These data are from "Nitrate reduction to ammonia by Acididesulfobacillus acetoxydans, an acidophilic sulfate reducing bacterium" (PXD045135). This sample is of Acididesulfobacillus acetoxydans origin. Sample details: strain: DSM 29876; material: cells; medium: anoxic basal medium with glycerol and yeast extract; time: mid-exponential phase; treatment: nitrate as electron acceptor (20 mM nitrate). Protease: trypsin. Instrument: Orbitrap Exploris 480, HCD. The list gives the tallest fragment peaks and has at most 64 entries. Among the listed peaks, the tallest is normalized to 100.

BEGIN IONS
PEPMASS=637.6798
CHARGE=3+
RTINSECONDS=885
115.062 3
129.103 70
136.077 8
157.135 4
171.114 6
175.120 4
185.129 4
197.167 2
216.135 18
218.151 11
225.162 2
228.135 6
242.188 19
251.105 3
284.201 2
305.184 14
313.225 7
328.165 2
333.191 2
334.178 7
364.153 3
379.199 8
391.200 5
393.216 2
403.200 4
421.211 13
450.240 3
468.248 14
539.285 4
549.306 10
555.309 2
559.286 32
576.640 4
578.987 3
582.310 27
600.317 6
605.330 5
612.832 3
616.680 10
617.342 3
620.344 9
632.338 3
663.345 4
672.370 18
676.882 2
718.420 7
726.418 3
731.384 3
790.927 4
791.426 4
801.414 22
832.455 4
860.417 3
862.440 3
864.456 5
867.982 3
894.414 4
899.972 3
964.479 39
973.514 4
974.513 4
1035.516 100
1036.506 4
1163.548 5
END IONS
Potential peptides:
* LAM[Oxidation]EVKHILENNKAER - probable
PTMs: oxidation on M3
Chemical formula: C81H139N25O26S
Bonds covered: 6 of 15
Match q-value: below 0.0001
From protein: Sporulation transcriptional regulator SpoIIID (DEACI_0347, A0A8S0X326)
Location: 52-67
Organism: Acididesulfobacillus acetoxydans
Residues the ladder does not order: L1-A2, M3-I8, N12-E15
Identified fragments:
* 157.135 = a2
* 175.120 = y1
* 185.129 = b2
* 582.310 = b10-NH3++
* 600.317 = y5-NH3
* 617.342 = y5
* 731.384 = y6
* 860.417 = y7
* 973.514 = y8
* 974.513 = y8 isotope